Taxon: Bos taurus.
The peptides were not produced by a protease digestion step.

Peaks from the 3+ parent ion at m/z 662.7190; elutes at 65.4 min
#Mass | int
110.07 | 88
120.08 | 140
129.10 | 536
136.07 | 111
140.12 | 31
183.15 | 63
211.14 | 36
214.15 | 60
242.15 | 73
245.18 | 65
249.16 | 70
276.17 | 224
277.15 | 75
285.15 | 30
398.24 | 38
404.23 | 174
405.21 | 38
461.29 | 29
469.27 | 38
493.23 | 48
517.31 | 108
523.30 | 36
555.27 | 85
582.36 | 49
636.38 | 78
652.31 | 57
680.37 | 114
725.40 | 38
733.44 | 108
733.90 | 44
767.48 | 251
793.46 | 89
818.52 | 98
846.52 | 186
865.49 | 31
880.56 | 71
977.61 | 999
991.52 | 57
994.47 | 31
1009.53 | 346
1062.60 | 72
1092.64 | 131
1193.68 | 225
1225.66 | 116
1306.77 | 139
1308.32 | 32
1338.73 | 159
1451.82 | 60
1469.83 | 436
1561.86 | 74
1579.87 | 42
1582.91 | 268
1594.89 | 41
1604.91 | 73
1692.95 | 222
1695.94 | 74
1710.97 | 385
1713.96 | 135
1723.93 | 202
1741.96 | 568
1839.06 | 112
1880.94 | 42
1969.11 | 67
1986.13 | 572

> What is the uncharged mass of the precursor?
1985.135 Da, where the mass equals 3 times (m/z − 1.00728).

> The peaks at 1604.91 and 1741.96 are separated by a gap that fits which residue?
The distance between the peaks is 137.05, which fits the residue mass of histidine (H), 137.06.

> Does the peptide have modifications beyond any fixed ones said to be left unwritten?
No modification to report.

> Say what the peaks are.
245.18 y2, 469.27 y4, 582.36 y5, 767.48 y7, 880.56 y8, 977.61 y9, 1092.64 y10, 1193.68 y11, 1306.77 y12, 1469.83 y13, 1582.91 y14, 1710.97 y15, 1839.06 y16, 276.17 b2, 404.23 b3, 517.31 b4, 680.37 b5, 793.46 b6, 1009.53 b8, 1604.91 b14, 1741.96 b15, 1451.82 y13-H2O, 1692.95 y15-H2O, 991.52 b8-H2O, 1723.93 b15-H2O, 1713.96 a15, 1986.13 parent, 183.15 int(PL-CO), 211.14 int(PL), 214.15 int(QI-CO), 242.15 int(QI), 249.16 int(IY-CO), 277.15 int(IY), 405.21 int(QIY), 493.23 int(YLTD), 110.07 Imm-H, 120.08 Imm-F, 136.07 Imm-Y

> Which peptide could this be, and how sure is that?
1. FKQIYLTDPLGKLSHIL	99%

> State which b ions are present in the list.
b2, b3, b4, b5, b6, b8, b14 and b15.

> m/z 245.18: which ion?
The m/z 245.18 peak is y2, meaning the last 2 residues (IL), charge 1+.

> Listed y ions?
y2, y4, y5, y7, y8, y9, y10, y11, y12, y13, y14, y15 and y16.